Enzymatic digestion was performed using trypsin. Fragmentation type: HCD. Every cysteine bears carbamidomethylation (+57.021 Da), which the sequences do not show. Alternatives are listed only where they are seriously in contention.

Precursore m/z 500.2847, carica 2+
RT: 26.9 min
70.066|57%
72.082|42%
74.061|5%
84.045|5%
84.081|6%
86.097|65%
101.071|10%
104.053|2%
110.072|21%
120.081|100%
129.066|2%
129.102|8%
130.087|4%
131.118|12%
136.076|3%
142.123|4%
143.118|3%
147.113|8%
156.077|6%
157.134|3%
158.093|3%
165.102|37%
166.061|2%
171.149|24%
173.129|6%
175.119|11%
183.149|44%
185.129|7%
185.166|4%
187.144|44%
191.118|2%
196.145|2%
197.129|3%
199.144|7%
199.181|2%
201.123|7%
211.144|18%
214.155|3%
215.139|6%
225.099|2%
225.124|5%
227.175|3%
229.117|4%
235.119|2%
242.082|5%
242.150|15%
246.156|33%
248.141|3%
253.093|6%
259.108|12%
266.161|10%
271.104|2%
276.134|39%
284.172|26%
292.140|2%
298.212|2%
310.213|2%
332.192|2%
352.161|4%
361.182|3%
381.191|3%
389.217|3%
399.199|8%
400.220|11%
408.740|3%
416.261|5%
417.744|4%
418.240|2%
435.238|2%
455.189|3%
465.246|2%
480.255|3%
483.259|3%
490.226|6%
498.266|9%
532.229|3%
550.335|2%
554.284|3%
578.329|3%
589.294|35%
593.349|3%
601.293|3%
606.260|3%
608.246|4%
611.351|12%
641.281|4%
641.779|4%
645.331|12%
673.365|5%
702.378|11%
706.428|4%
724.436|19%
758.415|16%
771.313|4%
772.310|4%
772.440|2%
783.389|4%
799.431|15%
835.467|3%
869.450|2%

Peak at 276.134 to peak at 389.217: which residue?
The observed gap, 113.083, agrees with the residue mass of leucine or isoleucine (L/I), 113.084.

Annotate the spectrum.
{"147.113": "y1", "284.172": "y2", "399.199": "y3", "498.266": "y4", "611.351": "y5", "724.436": "y6", "276.134": "b2", "389.217": "b3", "129.102": "y1-H2O", "130.087": "y1-NH3", "266.161": "y2-H2O", "381.191": "y3-H2O", "480.255": "y4-H2O", "706.428": "y6-H2O", "835.467": "y7-NH3", "417.744": "y7-H2O++", "418.240": "y7-NH3++", "259.108": "b2-NH3", "248.141": "a2", "352.161": "int(VDH)", "465.246": "int(IVDH)", "72.082": "imm V", "84.045": "imm Q-NH3", "84.081": "imm K-NH3", "86.097": "imm L/I", "101.071": "imm Q", "110.072": "imm H", "120.081": "imm F"}

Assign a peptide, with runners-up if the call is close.
FQIIVDHK [99%]

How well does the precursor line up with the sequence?
The error is -0.1 ppm, given a calculated m/z of 500.2847.